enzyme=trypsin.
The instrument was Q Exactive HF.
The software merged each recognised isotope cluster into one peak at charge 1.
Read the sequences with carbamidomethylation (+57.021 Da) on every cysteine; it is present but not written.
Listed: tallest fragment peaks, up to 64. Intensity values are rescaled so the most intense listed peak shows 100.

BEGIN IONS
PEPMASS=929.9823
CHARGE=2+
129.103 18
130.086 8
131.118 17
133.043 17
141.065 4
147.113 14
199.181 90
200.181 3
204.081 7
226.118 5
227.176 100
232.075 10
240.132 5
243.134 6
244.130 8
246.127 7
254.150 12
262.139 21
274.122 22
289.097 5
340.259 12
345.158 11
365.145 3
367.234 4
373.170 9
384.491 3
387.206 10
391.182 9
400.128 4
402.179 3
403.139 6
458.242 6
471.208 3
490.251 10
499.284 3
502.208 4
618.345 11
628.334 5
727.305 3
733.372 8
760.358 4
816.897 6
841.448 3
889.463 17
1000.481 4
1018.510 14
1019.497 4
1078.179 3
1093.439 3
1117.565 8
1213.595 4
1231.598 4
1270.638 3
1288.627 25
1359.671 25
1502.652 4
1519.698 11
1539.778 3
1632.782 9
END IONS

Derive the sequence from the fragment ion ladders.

A neutral mass of 1857.950 Da follows from the precursor at m/z 929.9823 with charge 2+.

Reading the y ions from the C-terminus, with water plus a proton (19.018) as the start:
y1 147.113: +128.095 = K
y2 262.139: +115.026 = D
y3 391.182: +129.043 = E
y4 490.251: +99.069 = V
y5 618.345: +128.094 = K
y6 733.372: +115.027 = D
y(n) 889.463: +156.091 = maybe R, or G + V; order not shown
y(n) 1018.510: +129.047 = E
y(n) 1117.565: +99.055 = V
y(n) 1231.598: +114.033 = N
y(n) 1288.627: +57.029 = G
y(n) 1359.671: +71.044 = A
y(n) 1519.698: +160.027 = C(+57.02)
y(n) 1632.782: +113.084 = L/I
Spacing between the final y ion and MH+: 226.18 = a mass that would fit L/I + L/I

b ladder, read from the N-terminal end, beginning with a proton (1.007):
b2 227.176: +226.169 = a mass that would fit L/I + L/I
b3 340.259: +113.083 = L/I
b(n) 841.448: +501.189 = a gap, left open

Reading, N- to C-terminus: [gap 226.169]LCAGNVE[gap 156.091]DKVEDK (unresolved stretches are given as masses). Mass does not tell L from I, so L stands for either.

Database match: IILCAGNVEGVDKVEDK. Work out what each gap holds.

Gap 226.169 -> II (226.168)
Gap 156.091 -> GV (156.090)
Peptide mass: 1857.951 Da (calculated).

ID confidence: high
Interpreted peaks:
| m/z | ion |
|---|---|
| 147.113 | y1+ |
| 262.139 | y2+ |
| 391.182 | y3+ |
| 490.251 | y4+ |
| 618.345 | y5+ |
| 733.372 | y6+ |
| 889.463 | y8+ |
| 1018.510 | y9+ |
| 1117.565 | y10+ |
| 1231.598 | y11+ |
| 1288.627 | y12+ |
| 1359.671 | y13+ |
| 1519.698 | y14+ |
| 760.358 | y14++ |
| 1632.782 | y15+ |
| 816.897 | y15++ |
| 227.176 | b2+ |
| 340.259 | b3+ |
| 841.448 | b8+ |
| 129.103 | y1-H2O+ |
| 130.086 | y1-NH3+ |
| 244.130 | y2-H2O+ |
| 373.170 | y3-H2O+ |
| 1000.481 | y9-H2O+ |
| 1213.595 | y11-H2O+ |
| 1270.638 | y12-H2O+ |
| 199.181 | a2+ |
| 204.081 | int(CA-CO) |
| 232.075 | int(CA) |
| 246.127 | int(LC-CO) |
| 274.122 | int(LC) |
| 289.097 | int(CAG) |
| 345.158 | int(LCA) |
| 387.206 | int(ILC) |
| 402.179 | int(LCAG) |
| 403.139 | int(CAGN) |
| 458.242 | int(ILCA) |
| 133.043 | imm(C(cam)) |
| 200.181 | a2+ iso1 |